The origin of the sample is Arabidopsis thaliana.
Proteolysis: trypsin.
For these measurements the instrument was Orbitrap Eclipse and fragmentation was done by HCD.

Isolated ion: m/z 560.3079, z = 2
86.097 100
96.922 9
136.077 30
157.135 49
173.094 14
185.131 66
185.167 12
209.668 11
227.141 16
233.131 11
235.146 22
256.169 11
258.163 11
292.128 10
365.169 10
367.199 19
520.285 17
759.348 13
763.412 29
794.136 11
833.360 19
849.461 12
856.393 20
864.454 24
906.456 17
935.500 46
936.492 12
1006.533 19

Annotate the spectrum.
ion	m/z
y4	520.285
y7	763.412
y8	864.454
y9	935.500
y10	1006.533
b2	185.131
b3	256.169
a2	157.135
internal AT	173.094
immonium L/I	86.097

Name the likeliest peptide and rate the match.
IAATGSVMIEK
P(correct): 99%

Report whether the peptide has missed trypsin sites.
None.

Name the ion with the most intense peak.
Peak at m/z 86.097, assigned immonium L/I: the immonium ion of leucine or isoleucine.

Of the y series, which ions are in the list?
y4, y7, y8, y9 and y10.

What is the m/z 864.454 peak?
m/z 864.454: y8, the last 8 residues (TGSVMIEK), charge 1+.